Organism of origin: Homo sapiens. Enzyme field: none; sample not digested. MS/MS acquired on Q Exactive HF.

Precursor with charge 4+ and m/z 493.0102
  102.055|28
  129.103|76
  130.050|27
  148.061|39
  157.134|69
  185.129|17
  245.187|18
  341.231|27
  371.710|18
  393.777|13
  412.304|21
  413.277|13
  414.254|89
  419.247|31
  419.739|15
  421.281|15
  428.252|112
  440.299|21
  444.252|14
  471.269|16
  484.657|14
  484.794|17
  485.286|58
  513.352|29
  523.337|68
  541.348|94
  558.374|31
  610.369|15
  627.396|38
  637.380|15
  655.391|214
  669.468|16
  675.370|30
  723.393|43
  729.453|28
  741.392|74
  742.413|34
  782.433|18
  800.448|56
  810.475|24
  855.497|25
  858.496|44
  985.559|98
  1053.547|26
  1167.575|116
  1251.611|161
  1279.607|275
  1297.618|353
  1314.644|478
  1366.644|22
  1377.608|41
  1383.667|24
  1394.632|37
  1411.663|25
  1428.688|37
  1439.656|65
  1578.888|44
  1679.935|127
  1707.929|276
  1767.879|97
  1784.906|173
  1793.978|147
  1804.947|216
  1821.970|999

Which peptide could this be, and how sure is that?
AIRVTNPNARLRSEENE
Estimated confidence: almost certain

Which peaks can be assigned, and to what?
- y1, 148.061
- y11, 1314.644
- y12, 1428.688
- y15, 1784.906
- b2, 185.129
- b3, 341.231
- b4, 440.299
- b5, 541.348
- b6, 655.391
- b14, 1578.888
- b15, 1707.929
- b16, 1821.970
- y1-H2O, 130.050
- y11-NH3, 1297.618
- y12-NH3, 1411.663
- y15-NH3, 1767.879
- b5-H2O, 523.337
- b6-H2O, 637.380
- b16-NH3, 1804.947
- a2, 157.134
- a4, 412.304
- a5, 513.352
- a6, 627.396
- a15, 1679.935
- a16, 1793.978
- int RVTN, 471.269
- Imm-E, 102.055
Probably mixed in: KESKTPAIL [z=2] - y2 245.187, y4 413.277, y7 729.453, b7 742.413, b8 855.497, y8 858.496